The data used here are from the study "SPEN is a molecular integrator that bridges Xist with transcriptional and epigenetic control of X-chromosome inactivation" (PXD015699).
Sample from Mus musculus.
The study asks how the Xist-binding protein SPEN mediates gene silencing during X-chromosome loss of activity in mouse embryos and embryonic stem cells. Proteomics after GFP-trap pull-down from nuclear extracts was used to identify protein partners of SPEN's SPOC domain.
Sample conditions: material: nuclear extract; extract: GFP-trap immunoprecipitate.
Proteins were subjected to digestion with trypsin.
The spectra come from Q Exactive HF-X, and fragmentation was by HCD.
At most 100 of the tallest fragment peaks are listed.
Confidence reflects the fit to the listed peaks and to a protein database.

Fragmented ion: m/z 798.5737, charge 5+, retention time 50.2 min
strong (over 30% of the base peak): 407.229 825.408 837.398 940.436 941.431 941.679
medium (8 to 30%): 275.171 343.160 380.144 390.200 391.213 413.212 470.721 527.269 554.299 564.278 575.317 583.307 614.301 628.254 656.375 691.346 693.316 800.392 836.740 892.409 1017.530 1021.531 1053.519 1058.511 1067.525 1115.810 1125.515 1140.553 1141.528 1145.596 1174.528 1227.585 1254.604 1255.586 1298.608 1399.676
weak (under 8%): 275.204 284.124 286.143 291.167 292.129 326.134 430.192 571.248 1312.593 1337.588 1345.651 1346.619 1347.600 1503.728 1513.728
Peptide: NIDSSEGVEKDGHNPTGNGLHNGFLTASSLDSYGKDGAK, 90%
Calculated mass: 3987.8471 Da
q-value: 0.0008
Neutral mass: 3987.832 Da
Peak annotations: 275.17 y3, 326.13 b3-NH3, 343.16 b3, 390.20 y4, 413.21 y8^2+, 430.19 b4, 470.72 y9^2+, 527.27 y10^2+, 575.32 y6, 614.30 y12^2+, 628.25 b6-H2O, 691.35 y14-H2O^2+, 825.41 y8, 940.44 y9, 1053.52 y10, 1140.55 y11, 1174.53 b11, 1227.59 y12, 1254.60 y37^3+, 1298.61 y13, 1337.59 b26-NH3^2+, 1399.68 y14